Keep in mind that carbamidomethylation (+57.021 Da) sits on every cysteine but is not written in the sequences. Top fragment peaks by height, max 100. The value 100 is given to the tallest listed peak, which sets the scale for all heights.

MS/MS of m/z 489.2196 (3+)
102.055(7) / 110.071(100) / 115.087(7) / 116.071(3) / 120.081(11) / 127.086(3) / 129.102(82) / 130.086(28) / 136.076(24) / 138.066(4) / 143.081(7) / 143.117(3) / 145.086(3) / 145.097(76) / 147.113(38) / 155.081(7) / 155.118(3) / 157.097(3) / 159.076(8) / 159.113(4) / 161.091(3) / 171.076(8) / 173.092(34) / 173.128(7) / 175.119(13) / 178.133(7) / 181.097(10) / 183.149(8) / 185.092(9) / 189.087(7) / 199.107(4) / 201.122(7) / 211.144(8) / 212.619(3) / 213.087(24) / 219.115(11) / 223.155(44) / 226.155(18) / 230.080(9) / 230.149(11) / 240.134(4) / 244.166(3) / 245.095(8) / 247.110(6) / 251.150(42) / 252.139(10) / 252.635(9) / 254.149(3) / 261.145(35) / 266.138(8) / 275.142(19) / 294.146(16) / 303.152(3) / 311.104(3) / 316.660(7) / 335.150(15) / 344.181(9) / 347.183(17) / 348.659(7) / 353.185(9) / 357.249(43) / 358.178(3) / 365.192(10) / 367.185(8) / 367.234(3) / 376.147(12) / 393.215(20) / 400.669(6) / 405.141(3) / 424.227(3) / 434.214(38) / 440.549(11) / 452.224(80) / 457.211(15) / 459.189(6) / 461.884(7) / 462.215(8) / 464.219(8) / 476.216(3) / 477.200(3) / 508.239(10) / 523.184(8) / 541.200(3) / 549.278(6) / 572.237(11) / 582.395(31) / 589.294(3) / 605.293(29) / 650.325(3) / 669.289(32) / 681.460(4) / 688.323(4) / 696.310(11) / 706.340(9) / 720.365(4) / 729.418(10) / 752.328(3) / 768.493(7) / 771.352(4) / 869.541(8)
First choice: HINSPM[Oxidation]TPDYM[Oxidation]K (99%)
Modified residues: oxidation on M6 and oxidation on M11; Formula: C62H96N16O21S2; Calculated mass: 1464.6377 Da; Precursor mass error: -0.5 ppm; Matched intensity: 59%; Source protein: Glyceraldehyde-3-phosphate dehydrogenase (PANT1444_LOCUS10262, A0A7S0EMD8); Position in protein: 54-65; Organism: Phaeocystis antarctica; Stretches of unproven order: H1-I2
Peak labels:
147.113 y1 +K
294.146 y2 +M[Oxidation]
457.211 y3 +Y
572.237 y4 +D
669.289 y5 +P
335.150 y5++
459.189 y7++ +M[Oxidation]T
251.150 b2 +HI
365.192 b3 +N
452.224 b4 +S
549.278 b5 +P
275.142 b5++
696.310 b6 +M[Oxidation]
348.659 b6++
129.102 y1-H2O
130.086 y1-NH3
230.149 y2-CH4SO
393.215 y3-CH4SO
508.239 y4-CH4SO
605.293 y5-CH4SO
706.340 y6-CH4SO
752.328 y6-H2O
347.183 b3-H2O
434.214 b4-H2O
266.138 b5-H2O++
223.155 a2
424.227 a4
157.097 internal SP-CO
181.097 internal TP-H2O
185.092 internal SP
199.107 internal TP
213.087 internal PD
245.095 internal PM[Oxidation]
311.104 internal YM[Oxidation]
376.147 internal PDY
477.200 internal TPDY
523.184 internal PDYM[Oxidation]
110.071 H immonium
136.076 Y immonium

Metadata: This one is from Phaeocystis antarctica. Tryptic digests of culture proteins; trap and C18 reverse-phase nano-LC (140 min gradient) on a Q Exactive Orbitrap, data-dependent top-10 MS2, label-free. Digestion of the proteins employed trypsin. Source instrument: Q Exactive.